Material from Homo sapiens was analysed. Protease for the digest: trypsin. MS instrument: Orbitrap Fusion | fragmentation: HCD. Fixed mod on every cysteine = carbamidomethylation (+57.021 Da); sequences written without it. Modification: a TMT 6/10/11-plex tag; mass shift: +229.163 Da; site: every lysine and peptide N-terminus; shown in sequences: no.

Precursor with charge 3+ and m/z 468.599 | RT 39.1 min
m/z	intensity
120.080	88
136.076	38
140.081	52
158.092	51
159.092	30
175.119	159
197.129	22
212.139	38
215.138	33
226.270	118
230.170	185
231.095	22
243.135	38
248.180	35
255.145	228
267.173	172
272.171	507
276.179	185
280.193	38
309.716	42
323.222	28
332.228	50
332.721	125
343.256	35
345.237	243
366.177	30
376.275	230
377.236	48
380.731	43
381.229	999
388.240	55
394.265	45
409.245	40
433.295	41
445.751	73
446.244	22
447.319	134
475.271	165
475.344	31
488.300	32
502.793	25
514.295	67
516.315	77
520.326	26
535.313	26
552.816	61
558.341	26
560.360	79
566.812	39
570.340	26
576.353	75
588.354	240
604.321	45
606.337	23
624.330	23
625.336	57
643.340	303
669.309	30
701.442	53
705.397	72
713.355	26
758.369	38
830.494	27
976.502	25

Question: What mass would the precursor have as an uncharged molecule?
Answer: M = (m/z − 1.00728) × 3 = 1402.775 Da.

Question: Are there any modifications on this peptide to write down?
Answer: No, nothing to report.

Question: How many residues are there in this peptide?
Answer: Residue count: 9.

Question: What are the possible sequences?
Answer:
  FRIDELEPR | 99%

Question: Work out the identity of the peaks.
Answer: 175.119 y1; 272.171 y2; 514.295 y4; 643.340 y5; 758.369 y6; 377.236 b1; 267.173 b2^2; 381.229 b4^2; 445.751 b5^2; 566.812 b7^2; 158.092 y1-NH3; 255.145 y2-NH3; 625.336 y5-H2O; 516.315 b2-NH3; 606.337 b8-H2O^2; 215.138 internal-EL-CO; 243.135 internal-EL; 120.080 immonium F; 230.170 cleaved tag

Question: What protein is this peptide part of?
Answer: Neutral alpha-glucosidase AB (GANAB, Q14697), residues 101 to 109.

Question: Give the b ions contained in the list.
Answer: b1, b2, b4, b5 and b7.

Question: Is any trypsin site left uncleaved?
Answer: n = 1; after R2.